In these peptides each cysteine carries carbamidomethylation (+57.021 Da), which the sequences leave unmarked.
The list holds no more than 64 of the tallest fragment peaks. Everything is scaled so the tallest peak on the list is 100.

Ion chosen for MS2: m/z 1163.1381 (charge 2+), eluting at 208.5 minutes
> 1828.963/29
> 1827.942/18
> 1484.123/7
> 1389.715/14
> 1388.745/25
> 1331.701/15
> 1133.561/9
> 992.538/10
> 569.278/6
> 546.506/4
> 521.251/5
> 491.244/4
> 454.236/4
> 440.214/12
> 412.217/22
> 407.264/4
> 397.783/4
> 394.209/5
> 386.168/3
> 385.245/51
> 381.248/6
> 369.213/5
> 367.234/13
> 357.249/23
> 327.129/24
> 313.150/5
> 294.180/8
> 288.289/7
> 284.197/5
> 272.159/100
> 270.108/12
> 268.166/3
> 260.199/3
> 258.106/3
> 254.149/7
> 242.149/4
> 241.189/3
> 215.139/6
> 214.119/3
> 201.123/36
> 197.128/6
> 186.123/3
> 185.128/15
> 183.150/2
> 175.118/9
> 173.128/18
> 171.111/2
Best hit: TVALIPGDGIGPEISAAVQEIFK
Assignment confidence: 0.90
Formula: C106H173N25O33; Theoretical neutral mass: 2324.2628 Da; Error: -0.5 ppm; Intensity explained: 69%; Bond coverage: 8 of 22; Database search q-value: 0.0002; Protein: Isocitrate dehydrogenase [NAD] subunit, mitochondrial (A0A3Q0KUU4); Location: 25-47; Taxon: Schistosoma mansoni
Ion assignments:
m/z 294.180: y2
m/z 407.264: y3
m/z 992.538: y9
m/z 1388.745: y13
m/z 1827.942: y18
m/z 201.123: b2
m/z 272.159: b3
m/z 385.245: b4
m/z 254.149: b3-18
m/z 367.234: b4-18
m/z 173.128: a2
m/z 357.249: a4
m/z 171.111: int. VA
m/z 185.128: int. AL
m/z 242.149: int. AAV
m/z 258.106: int. QE
m/z 268.166: int. IPG
m/z 270.108: int. PGD
m/z 284.197: int. VAL
m/z 327.129: int. PGDG
m/z 381.248: int. LIPG
m/z 440.214: int. PGDGI

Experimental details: The biological material was derived from Schistosoma mansoni. Sample conditions: material: male head; time: adult, 45 days after mouse infection; sex: male. The peptides result from digestion with trypsin.